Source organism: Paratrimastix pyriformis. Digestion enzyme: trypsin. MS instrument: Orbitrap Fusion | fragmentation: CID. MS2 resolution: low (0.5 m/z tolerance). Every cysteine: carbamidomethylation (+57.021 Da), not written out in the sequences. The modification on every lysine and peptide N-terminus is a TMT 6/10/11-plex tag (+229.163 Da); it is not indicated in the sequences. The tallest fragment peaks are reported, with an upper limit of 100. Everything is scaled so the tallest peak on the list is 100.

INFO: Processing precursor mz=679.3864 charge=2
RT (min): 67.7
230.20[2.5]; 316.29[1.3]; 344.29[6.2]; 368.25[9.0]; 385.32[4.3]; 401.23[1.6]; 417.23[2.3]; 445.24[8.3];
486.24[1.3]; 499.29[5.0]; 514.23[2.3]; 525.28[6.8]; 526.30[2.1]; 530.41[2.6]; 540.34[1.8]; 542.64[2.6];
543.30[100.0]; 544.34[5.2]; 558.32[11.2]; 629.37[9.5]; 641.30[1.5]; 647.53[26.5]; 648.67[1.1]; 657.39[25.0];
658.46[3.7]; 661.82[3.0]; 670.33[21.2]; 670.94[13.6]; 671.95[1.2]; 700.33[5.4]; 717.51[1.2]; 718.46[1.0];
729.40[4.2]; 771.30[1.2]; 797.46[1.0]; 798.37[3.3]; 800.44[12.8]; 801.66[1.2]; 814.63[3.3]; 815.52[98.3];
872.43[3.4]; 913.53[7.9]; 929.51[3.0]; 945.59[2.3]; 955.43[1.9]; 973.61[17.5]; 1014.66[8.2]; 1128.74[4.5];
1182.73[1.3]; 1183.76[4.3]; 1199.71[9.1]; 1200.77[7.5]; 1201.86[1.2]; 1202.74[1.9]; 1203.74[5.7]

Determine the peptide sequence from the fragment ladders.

The neutral mass of the precursor (m/z 679.3864, 2+) is 1356.758 Da.

y ions: C-terminus first, starting mass water plus a proton (19.018):
y? 385.32: +366.30 = residues not identified by this step
y? 543.30: +157.98 = possibly A + S, or G + T
y? 729.40: +186.10 = possibly W, or A + D, or E + G, or S + V
y? 800.44: +71.04 = A
y? 913.53: +113.09 = L/I
y? 1014.66: +101.13 = T
Remaining mass between the last y ion and MH+: 343.11 = N with the terminal +229.16

Take a proton (1.007) as the start and read the b series from the N-terminus:
b1 344.29: +343.28 = N with the terminal +229.16
b2 445.24: +100.95 = T
b3 558.32: +113.08 = L/I
b4 629.37: +71.05 = A
b5 700.33: +70.96 = A
b6 815.52: +115.19 = D
b7 872.43: +56.91 = G
b8 973.61: +101.18 = T
b10 1183.76: +210.15 = possibly L/I + P
Remaining mass between the last b ion and MH+ - H2O: 155.99 = R

So far the sequence reads NTLAADGT[210.15 Da]R, with masses in place of the unread parts. Mass does not tell L from I, so L stands for either.

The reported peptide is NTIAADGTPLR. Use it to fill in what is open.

- PL: calculated 210.137, observed 210.15
Peptide mass: 1356.756 Da (calculated).

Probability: 0.99
Marked peaks: 344.29 -> b1 | 368.25 -> y3-NH3 | 385.32 -> y3 | 417.23 -> a2 | 445.24 -> b2 | 525.28 -> y5-H2O | 530.41 -> a3 | 540.34 -> b3-H2O | 543.30 -> y5 | 544.34 -> y5 iso1 | 558.32 -> b3 | 629.37 -> b4 | 670.33 -> precursor-H2O^2 | 700.33 -> b5 | 729.40 -> y7 | 797.46 -> b6-H2O | 798.37 -> b6-NH3 | 800.44 -> y8 | 815.52 -> b6 | 872.43 -> b7 | 913.53 -> y9 | 945.59 -> a8 | 973.61 -> b8 | 1014.66 -> y10 | 1183.76 -> b10